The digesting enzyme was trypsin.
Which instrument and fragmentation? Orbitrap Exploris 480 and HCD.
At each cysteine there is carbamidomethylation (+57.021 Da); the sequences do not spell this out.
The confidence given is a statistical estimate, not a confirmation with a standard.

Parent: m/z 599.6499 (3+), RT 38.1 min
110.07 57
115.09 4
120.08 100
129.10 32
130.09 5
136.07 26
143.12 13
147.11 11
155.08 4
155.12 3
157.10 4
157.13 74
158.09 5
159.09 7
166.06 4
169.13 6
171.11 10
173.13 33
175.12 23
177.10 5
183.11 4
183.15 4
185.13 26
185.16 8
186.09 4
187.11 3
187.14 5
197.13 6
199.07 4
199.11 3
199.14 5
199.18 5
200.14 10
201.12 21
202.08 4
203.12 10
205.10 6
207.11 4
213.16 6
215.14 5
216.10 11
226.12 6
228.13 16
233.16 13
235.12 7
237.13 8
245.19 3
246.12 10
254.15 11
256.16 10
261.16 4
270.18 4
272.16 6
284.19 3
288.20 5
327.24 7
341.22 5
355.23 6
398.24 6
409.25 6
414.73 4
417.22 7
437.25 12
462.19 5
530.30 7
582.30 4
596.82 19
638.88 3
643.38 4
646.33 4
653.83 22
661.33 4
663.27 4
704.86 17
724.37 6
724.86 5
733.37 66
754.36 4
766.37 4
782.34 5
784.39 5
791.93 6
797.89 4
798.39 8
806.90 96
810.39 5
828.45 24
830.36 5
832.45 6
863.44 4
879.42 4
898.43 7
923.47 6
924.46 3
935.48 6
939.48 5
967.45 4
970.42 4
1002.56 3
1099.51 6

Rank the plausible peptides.
ALFGSETRYELLNAGR
Probability correct: 0.99

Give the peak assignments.
175.12: y1, 417.22: y4, 530.30: y5, 643.38: y6, 935.48: y8, 596.82: y10^2, 661.33: y11^2, 704.86: y12^2, 733.37: y13^2, 806.90: y14^2, 863.44: y15^2, 185.13: b2, 158.09: y1-NH3, 724.37: y13-H2O^2, 724.86: y13-NH3^2, 797.89: y14-H2O^2, 798.39: y14-NH3^2, 157.13: a2, 177.10: int FG-CO, 186.09: int NA, 200.14: int LN-CO, 205.10: int FG, 228.13: int LN, 233.16: int LF-CO, 261.16: int LF, 341.22: int LLN, 120.08: imm(F), 136.07: imm(Y)